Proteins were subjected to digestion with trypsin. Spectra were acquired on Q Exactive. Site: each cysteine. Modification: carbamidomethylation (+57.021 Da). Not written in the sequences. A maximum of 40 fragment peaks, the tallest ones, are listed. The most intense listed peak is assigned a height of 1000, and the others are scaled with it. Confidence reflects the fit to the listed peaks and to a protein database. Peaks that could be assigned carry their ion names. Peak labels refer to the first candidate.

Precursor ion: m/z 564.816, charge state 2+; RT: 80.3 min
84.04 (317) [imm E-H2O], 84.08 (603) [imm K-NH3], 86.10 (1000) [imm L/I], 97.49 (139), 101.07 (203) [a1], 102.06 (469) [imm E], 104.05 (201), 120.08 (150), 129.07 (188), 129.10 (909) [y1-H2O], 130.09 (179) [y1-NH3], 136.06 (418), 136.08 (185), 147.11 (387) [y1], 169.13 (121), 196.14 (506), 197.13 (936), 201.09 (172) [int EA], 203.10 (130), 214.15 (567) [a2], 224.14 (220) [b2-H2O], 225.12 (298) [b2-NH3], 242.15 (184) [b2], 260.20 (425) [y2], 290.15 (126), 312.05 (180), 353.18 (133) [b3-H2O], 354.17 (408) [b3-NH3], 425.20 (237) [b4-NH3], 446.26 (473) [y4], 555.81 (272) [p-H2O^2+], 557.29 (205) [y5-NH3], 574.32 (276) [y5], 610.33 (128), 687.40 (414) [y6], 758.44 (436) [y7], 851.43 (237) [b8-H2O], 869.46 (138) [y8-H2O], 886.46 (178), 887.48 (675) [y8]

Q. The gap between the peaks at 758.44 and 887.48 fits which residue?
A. Subtraction gives 129.04, which matches the residue mass of glutamate (E) (129.04).

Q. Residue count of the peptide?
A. It has 10 residues.

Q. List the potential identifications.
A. QIEALQGELK
Conf.: very strong

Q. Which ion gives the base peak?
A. At m/z 86.10 the ion is imm L/I, which denotes the immonium ion of leucine or isoleucine.

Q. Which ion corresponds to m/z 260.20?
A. For m/z 260.20, the assignment is y2: the last 2 residues (LK), charge 1+.

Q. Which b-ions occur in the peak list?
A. b2.

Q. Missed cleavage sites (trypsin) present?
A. No missed cleavages.